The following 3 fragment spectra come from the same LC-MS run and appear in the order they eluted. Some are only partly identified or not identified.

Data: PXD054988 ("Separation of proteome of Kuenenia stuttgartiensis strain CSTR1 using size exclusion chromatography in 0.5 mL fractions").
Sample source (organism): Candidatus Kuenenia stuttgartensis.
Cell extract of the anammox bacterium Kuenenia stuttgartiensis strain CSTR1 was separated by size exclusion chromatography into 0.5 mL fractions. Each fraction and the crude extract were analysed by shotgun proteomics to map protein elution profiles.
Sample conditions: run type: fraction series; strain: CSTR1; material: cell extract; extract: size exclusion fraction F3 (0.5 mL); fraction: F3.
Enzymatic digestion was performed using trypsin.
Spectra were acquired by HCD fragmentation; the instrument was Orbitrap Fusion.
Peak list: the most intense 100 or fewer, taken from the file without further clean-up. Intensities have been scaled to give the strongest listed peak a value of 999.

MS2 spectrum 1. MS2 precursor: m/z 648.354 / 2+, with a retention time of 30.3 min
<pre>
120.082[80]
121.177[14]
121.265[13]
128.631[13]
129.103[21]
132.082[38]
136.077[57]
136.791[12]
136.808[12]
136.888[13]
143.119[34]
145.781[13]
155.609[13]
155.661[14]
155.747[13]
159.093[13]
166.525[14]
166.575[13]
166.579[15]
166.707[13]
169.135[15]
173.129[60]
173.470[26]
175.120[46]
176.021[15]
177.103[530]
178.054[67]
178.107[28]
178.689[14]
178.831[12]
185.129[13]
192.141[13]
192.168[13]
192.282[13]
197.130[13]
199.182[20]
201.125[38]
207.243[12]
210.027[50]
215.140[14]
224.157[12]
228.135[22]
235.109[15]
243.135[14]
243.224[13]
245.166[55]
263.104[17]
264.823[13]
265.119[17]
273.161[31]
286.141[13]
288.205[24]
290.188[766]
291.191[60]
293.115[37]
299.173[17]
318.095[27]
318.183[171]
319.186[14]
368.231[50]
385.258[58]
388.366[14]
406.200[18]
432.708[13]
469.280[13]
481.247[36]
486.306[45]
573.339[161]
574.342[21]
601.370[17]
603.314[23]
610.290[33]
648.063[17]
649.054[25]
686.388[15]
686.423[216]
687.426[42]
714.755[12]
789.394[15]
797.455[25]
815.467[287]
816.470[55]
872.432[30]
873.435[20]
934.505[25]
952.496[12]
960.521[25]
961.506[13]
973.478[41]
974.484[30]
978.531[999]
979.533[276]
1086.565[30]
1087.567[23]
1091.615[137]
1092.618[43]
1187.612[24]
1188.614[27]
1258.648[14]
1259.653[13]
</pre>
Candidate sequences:
1. (+57.02)-FLYELSTPLR, good, 85%
Modified residues: carbamidomethylation on the N-terminus; Theoretical neutral mass: 1294.6921 Da; Bonds covered: 9 of 9; Stretches of unproven order: none
Fragment matches: 978.53: y8; 290.19: a2; 177.10: a1; 815.47: y7; 979.53: y8 isotope; 686.42: y6; 318.18: b2; 573.34: y5; 1091.62: y9; 120.08: F immonium; 173.13: int LS-CO; 291.19: a2 isotope; 385.26: y3; 136.08: Y immonium; 816.47: y7 isotope; 368.23: y3-NH3; 175.12: y1; 486.31: y4; 1092.62: y9 isotope; 687.43: y6 isotope; 201.13: int LS; 293.12: int YE; 481.25: b3; 610.29: b4; 178.11: a1 isotope; 960.52: y8-H2O; 797.46: y7-H2O; 288.21: y2; 574.34: y5 isotope; 406.20: int LYE; 265.12: int YE-CO; 243.14: int EL; 319.19: b2 isotope; 215.14: int EL-CO; 469.28: y4-NH3; 961.51: y8-NH3; 286.14: int STP

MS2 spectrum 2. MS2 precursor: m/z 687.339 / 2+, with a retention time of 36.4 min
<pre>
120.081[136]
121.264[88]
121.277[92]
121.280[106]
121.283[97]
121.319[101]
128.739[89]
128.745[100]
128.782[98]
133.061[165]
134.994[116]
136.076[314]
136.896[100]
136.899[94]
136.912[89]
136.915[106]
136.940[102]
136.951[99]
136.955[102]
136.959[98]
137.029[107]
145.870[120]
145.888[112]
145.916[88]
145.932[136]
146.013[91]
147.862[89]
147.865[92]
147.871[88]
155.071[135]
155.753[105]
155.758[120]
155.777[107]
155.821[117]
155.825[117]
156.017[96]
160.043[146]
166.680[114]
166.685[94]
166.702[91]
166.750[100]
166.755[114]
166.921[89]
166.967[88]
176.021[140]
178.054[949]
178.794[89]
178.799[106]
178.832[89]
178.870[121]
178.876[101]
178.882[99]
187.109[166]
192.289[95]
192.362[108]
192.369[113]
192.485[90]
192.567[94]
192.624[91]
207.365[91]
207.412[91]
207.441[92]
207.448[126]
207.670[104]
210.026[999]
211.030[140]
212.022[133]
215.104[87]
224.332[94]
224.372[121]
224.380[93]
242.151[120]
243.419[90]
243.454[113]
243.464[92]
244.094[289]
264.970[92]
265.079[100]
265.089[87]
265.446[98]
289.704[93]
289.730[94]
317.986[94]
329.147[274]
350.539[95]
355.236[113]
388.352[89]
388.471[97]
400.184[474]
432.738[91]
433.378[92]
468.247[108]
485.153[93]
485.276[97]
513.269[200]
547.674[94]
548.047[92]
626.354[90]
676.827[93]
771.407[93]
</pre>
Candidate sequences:
1. DVNALIQIMNEN, fair, 75%
Fragment matches: 400.18: b4; 244.09: y2-H2O; 329.15: b3; 513.27: b5; 187.11: a2; 133.06: y1; 485.28: a5; 626.35: b6; 215.10: b2

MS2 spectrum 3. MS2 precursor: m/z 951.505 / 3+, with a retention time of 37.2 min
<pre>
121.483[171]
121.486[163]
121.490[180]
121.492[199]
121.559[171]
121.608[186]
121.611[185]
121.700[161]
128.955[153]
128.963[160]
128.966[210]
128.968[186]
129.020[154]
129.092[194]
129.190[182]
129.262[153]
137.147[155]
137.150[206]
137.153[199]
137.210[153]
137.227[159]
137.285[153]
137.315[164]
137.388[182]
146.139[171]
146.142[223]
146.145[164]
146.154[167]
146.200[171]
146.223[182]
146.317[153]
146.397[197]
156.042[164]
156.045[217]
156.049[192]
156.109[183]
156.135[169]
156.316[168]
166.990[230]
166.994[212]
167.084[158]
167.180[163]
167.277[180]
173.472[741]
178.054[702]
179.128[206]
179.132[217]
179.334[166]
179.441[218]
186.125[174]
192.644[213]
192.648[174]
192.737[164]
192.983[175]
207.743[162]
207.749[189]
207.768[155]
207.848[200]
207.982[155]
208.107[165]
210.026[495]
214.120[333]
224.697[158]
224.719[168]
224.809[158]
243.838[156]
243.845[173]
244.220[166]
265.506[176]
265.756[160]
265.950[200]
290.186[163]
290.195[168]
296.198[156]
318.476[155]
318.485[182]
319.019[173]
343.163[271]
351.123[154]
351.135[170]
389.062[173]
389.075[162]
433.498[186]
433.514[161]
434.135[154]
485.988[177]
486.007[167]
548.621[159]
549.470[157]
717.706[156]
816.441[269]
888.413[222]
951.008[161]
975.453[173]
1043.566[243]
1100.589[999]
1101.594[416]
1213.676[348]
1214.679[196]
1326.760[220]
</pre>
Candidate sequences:
1. NVEPGEYVSPGTPVVIIGNLNDIWLR picked at isotope +1, good, 90%
Modified residues: none; Theoretical neutral mass: 2850.4916 Da; Bonds covered: 9 of 25; Stretches of unproven order: N1-V2, P4-V8, P10-V15, N19-L20, N21-R26
Fragment matches: 1100.59: y9; 1101.59: y9 isotope; 1213.68: y10; 214.12: b2; 343.16: b3; 816.44: y6; 1043.57: y8; 888.41: b8; 1326.76: y11; 1214.68: y10 isotope; 186.13: a2; 975.45: b9